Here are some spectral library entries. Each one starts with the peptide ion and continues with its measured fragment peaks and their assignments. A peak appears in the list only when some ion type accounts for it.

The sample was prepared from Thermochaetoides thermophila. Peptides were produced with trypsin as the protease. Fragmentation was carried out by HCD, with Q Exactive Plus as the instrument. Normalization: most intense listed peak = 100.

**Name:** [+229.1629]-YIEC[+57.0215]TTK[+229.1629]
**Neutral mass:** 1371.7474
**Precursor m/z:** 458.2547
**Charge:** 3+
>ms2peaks
102.055=11%[immonium E] 133.043=31%[immonium C(cam)] 230.170=33%[intact tag]
365.238=13%[a(1)] 376.275=81%[y(1)] 393.232=67%[b(1)]
477.322=91%[y(2)] 506.316=100%[b(2)] 560.360=4%[y(3)-H2O]
578.370=43%[y(3)] 607.364=17%[a(3)] 635.359=94%[b(3)]
738.401=8%[y(4)] 767.395=9%[a(4)] 795.390=13%[b(4)]
878.427=4%[b(5)-H2O]
Est. probability: 0.99

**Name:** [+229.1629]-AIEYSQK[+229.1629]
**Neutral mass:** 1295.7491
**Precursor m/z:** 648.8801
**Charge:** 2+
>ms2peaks
136.075=4%[immonium Y] 230.170=100%[intact tag] 273.211=23%[a(1)]
301.206=61%[b(1)] 376.274=43%[y(1)] 386.295=12%[a(2)]
414.290=41%[b(2)] 504.333=15%[y(2)] 515.339=6%[a(3)]
543.333=57%[b(3)] 591.365=38%[y(3)] 639.875=14%[parent-H2O²⁺]
678.398=8%[a(4)] 706.396=27%[b(4)] 754.428=50%[y(4)]
775.418=4%[b(5)-H2O] 793.428=20%[b(5)] 865.462=5%[y(5)-H2O]
883.471=53%[y(5)] 893.490=7%[a(6)] 903.479=5%[b(6)-H2O]
921.481=12%[b(6)] 996.554=48%[y(6)]
Est. probability: 0.99

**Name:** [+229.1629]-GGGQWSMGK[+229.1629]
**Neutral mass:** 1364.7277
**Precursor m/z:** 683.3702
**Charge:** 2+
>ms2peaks
230.170=100%[intact tag] 287.191=15%[b(1)] 344.212=9%[b(2)]
376.275=32%[y(1)] 401.235=11%[b(3)] 433.296=44%[y(2)]
501.296=14%[a(4)] 529.292=46%[b(4)] 564.336=26%[y(3)]
651.369=53%[y(4)] 674.365=18%[parent-H2O²⁺] 674.859=31%[parent-NH3²⁺]
687.376=23%[a(5)] 715.372=27%[b(5)] 774.407=8%[a(6)]
802.397=30%[b(6)] 837.446=33%[y(5)] 905.451=8%[a(7)]
915.433=5%[b(7)-H2O] 933.446=19%[b(7)] 990.465=9%[b(8)]
1022.531=12%[y(7)] 1079.550=15%[y(8)]
Est. probability: 0.99

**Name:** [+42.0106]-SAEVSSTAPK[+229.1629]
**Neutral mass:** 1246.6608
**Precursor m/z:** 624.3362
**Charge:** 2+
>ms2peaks
102.055=1%[a(1)] 173.092=2%[a(2)] 183.076=19%[b(2)-H2O]
187.107=2%[internal VS] 201.086=32%[b(2)] 229.118=1%[internal EV]
230.170=7%[intact tag] 300.155=2%[internal AEV] 302.134=5%[a(3)]
312.118=4%[b(3)-H2O] 330.128=63%[b(3)] 376.275=11%[y(1)]
387.186=1%[internal AEVS] 401.201=3%[a(4)] 411.187=1%[b(4)-H2O]
429.197=29%[b(4)] 473.327=100%[y(2)] 498.218=4%[b(5)-H2O]
516.228=13%[b(5)] 544.364=24%[y(3)] 585.250=1%[b(6)-H2O]
627.401=2%[y(4)-H2O] 645.412=14%[y(4)] 714.433=2%[y(5)-H2O]
732.443=16%[y(5)] 801.463=3%[y(6)-H2O] 819.476=37%[y(6)]
918.545=5%[y(7)]
Est. probability: 0.99